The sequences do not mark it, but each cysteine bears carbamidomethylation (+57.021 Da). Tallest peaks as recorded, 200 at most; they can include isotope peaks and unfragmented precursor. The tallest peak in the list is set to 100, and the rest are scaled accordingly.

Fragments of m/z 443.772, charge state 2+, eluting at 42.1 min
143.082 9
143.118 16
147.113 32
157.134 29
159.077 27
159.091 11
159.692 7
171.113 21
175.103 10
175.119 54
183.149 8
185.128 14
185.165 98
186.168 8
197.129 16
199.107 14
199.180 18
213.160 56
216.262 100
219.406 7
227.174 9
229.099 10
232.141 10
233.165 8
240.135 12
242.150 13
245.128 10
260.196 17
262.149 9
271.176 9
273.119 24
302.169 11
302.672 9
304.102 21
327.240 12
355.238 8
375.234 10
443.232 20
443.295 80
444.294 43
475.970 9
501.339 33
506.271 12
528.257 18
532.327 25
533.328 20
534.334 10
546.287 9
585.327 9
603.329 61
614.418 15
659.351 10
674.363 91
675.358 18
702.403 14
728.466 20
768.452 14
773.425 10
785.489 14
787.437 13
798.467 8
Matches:
* TGNLGALIK [0.99]
Modified residues: none
Formula: C39H71N11O12
Calculated mass: 885.5284 Da
Backbone bonds with an ion: 6 of 8
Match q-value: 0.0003
Ion assignments:
147.113 y1
159.077 b2
245.128 a3
260.196 y2
273.119 b3
501.339 y5
614.418 y6
728.466 y7
768.452 y8-NH3
785.489 y8

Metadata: In terms of species, the sample is from Bos taurus. Experimental condition: material: anterior pituitary; treatment: high plane of nutrition; time: 21 weeks of age. The proteins had been digested by trypsin. Tandem mass spectra were obtained on Q Exactive HF by means of HCD fragmentation.